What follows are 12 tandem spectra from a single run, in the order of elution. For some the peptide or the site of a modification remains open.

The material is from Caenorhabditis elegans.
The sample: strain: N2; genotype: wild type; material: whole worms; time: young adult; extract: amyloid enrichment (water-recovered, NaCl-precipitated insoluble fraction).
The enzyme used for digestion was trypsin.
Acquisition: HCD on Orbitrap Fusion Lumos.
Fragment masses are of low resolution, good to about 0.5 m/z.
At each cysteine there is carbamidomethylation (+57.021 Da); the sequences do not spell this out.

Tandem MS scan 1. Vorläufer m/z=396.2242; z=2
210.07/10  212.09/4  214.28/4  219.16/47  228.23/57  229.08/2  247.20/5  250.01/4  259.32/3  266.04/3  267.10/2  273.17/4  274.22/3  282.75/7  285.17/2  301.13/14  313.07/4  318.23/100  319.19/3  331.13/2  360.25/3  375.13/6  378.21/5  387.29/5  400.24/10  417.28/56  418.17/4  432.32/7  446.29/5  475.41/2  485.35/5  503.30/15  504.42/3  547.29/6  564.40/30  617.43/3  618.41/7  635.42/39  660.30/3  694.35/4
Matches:
1. GVAFVKGN, highly likely, 85%
Matched intensity: 70%
Interpreted peaks: 210.07: b3-H2O; 228.23: b3; 282.75: y5++; 301.13: y3-NH3; 318.23: y3; 400.24: y4-NH3; 417.28: y4; 418.17: y4 isotope; 446.29: a5; 547.29: y5-NH3; 564.40: y5; 617.43: y6-H2O; 618.41: y6-NH3; 635.42: y6

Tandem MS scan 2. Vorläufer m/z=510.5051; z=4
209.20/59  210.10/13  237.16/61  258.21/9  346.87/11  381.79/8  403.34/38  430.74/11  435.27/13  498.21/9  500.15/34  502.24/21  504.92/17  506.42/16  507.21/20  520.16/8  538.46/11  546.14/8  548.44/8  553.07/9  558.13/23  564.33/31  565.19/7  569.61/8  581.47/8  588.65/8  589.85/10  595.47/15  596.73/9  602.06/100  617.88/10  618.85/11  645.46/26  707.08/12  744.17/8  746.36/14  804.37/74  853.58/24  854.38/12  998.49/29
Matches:
1. HVPVDSDNRVDLKEMER, almost certain, 98%
Matched intensity: 64%
Interpreted peaks: 209.20: a2; 237.16: b2; 346.87: y5++; 403.34: y6++; 430.74: y10+++; 435.27: y3; 498.21: y12+++; 506.42: prec-H2O++++; 548.44: b5; 564.33: y4; 565.19: y4 isotope; 569.61: y14+++; 588.65: y9++; 602.06: y15+++; 617.88: b11++; 645.46: y10++; 746.36: y12++; 804.37: y13++; 853.58: y14++

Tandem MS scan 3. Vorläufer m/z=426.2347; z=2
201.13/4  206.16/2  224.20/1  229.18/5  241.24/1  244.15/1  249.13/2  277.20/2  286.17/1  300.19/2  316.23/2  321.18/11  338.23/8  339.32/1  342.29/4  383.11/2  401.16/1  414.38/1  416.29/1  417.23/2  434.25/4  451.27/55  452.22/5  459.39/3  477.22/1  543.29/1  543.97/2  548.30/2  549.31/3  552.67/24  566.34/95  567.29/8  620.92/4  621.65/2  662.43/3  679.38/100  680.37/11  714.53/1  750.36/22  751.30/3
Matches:
1. TAIDLYR, highly likely, 95%
Matched intensity: 81%
Interpreted peaks: 321.18: y2-NH3; 338.23: y2; 434.25: y3-NH3; 451.27: y3; 452.22: y3 isotope; 549.31: y4-NH3; 566.34: y4; 567.29: y4 isotope; 662.43: y5-NH3; 679.38: y5; 680.37: y5 isotope; 750.36: y6; 751.30: y6 isotope

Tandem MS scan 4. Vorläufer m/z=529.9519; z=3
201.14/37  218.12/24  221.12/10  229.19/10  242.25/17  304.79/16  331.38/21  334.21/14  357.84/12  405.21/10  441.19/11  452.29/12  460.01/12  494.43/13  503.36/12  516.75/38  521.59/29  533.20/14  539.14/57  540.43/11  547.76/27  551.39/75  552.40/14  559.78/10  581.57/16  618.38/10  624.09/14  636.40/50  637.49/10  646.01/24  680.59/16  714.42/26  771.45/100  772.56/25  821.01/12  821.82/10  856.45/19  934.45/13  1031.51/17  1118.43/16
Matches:
1. EVLKSPYGYGYIAK, almost certain, 99%
Matched intensity: 68%
Interpreted peaks: 201.14: a2; 218.12: y2; 229.19: b2; 331.38: y3; 357.84: y6++; 452.29: b4-H2O; 494.43: y4; 516.75: y9++; 547.76: b10++; 551.39: y5; 552.40: y5 isotope; 559.78: y10++; 624.09: y11++; 636.40: b6-H2O; 637.49: b6-H2O isotope; 680.59: y12++; 714.42: y6; 771.45: y7; 772.56: y7 isotope; 856.45: b8-H2O; 934.45: y8; 1031.51: y9; 1118.43: y10

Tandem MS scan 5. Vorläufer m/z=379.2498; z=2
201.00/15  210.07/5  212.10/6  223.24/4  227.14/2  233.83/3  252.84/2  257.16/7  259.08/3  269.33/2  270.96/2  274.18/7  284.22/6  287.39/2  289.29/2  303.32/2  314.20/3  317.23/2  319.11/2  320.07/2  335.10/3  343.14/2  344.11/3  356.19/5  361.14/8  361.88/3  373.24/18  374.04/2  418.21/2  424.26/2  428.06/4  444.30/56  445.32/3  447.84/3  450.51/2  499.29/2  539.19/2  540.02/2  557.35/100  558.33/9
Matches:
1. SLLAVVR, more likely than not, 75%
Interpreted peaks: 201.00: b2; 257.16: y2-NH3; 274.18: y2; 314.20: b3; 356.19: y3-NH3; 373.24: y3; 444.30: y4; 445.32: y4 isotope; 557.35: y5; 558.33: y5 isotope

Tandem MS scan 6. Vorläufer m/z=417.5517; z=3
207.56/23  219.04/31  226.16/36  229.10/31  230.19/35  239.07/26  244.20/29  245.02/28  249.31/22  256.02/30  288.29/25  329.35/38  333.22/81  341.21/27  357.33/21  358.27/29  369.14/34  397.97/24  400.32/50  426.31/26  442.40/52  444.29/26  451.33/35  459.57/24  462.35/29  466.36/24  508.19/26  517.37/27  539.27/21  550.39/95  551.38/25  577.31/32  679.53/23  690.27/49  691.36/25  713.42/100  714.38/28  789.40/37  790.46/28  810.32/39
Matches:
1. AFDKVIDEWK, highly likely, 85%
Matched intensity: 24%
Interpreted peaks: 219.04: b2; 333.22: y2; 444.29: b4-H2O or y3-H2O; 459.57: y7++ or b8++; 462.35: y3 or b4; 577.31: y4; 690.27: y5; 691.36: y5 isotope; 789.40: y6 or b7

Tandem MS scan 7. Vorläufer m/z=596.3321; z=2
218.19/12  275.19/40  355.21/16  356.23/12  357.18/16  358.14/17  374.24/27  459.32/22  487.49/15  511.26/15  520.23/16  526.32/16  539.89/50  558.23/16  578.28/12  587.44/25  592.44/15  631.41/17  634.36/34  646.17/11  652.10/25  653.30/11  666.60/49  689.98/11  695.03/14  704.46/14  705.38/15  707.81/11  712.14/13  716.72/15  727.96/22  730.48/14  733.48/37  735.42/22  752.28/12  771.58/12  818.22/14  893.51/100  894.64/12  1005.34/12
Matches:
1. (ac)-AGKCVFIVGAK, almost certain, 99%
Matched intensity: 52%
Interpreted peaks: 218.19: y2; 275.19: y3; 357.18: y4-NH3; 374.24: y4; 459.32: b4; 487.49: y5; 511.26: y9++; 539.89: y10++; 558.23: b5; 587.44: prec-H2O++; 634.36: y6; 705.38: b6; 733.48: y7; 893.51: y8; 894.64: y8 isotope

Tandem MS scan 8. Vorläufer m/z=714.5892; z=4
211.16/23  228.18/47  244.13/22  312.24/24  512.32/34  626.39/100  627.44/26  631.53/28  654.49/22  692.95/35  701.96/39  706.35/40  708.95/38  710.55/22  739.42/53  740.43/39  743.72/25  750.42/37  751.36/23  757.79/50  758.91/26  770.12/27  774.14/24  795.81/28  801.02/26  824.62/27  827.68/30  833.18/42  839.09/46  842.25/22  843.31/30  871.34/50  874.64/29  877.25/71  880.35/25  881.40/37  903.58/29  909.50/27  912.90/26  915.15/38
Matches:
1. LNNENSDLNRSLEEMDNQLNSLHR, almost certain, 99%
Matched intensity: 42%
Interpreted peaks: 211.16: b2-NH3; 228.18: b2; 312.24: y2; 512.32: y4; 626.39: y5; 627.44: y5 isotope; 739.42: y6; 743.72: y12++; 750.42: b13++; 757.79: y19+++; 795.81: y20+++; 839.09: y21+++; 843.31: y14++; 880.35: b15++; 915.15: y23+++

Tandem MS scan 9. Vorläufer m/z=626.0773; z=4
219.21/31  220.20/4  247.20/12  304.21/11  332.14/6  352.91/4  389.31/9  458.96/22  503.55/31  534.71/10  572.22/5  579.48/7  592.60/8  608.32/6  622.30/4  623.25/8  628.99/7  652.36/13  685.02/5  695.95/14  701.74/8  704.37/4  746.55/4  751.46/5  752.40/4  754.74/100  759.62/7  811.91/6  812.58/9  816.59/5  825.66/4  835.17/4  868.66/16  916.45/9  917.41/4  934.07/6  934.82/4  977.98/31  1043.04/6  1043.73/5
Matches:
1. FVGLMSMIDPPRAAVPDAVAKCR, almost certain, 99%
Matched intensity: 74%
Interpreted peaks: 219.21: a2; 247.20: b2; 304.21: b3; 352.91: y6++; 389.31: a4; 458.96: y8++; 503.55: y14+++; 623.25: y17+++; 652.36: y18+++; 695.95: y19+++; 704.37: y6; 754.74: y14++; 811.91: y15++; 868.66: y16++; 916.45: y8; 917.41: y8 isotope; 934.07: y17++; 977.98: y18++; 1043.04: y19++

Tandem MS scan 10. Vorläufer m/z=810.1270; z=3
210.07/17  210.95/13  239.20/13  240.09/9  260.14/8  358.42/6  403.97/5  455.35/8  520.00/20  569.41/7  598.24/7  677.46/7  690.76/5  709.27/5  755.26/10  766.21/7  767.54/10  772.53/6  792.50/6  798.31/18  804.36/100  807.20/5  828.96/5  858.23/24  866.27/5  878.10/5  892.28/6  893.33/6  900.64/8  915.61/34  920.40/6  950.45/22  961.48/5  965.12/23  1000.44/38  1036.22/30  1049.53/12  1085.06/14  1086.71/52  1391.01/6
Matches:
1. QKTAAVDALLIEQFNTGRLLAR, highly likely, 90%
Matched intensity: 60%
Interpreted peaks: 239.20: b2-H2O; 455.35: y4-NH3; 709.27: y12++; 766.21: y13++; 767.54: y21+++ or b8-H2O; 804.36: prec-H2O+++; 858.23: y15++; 900.64: y8; 915.61: y16++; 965.12: y17++; 1000.44: y18++; 1036.22: y19++; 1086.71: y20++

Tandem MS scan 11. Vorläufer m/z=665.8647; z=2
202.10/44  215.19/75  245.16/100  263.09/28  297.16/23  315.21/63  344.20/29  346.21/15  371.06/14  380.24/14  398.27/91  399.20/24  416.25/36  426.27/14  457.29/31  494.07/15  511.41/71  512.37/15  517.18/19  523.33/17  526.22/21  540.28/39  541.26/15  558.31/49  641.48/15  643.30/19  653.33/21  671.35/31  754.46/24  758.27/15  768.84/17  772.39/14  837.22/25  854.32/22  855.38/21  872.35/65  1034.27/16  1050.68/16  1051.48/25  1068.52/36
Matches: not identified

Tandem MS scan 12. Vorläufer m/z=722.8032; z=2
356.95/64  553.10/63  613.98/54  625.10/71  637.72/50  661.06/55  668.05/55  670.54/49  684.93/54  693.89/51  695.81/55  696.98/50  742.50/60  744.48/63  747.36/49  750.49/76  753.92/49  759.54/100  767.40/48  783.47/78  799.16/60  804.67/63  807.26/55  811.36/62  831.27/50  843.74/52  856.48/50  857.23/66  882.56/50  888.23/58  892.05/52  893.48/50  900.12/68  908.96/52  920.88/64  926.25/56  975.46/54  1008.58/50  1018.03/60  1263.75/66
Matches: not identified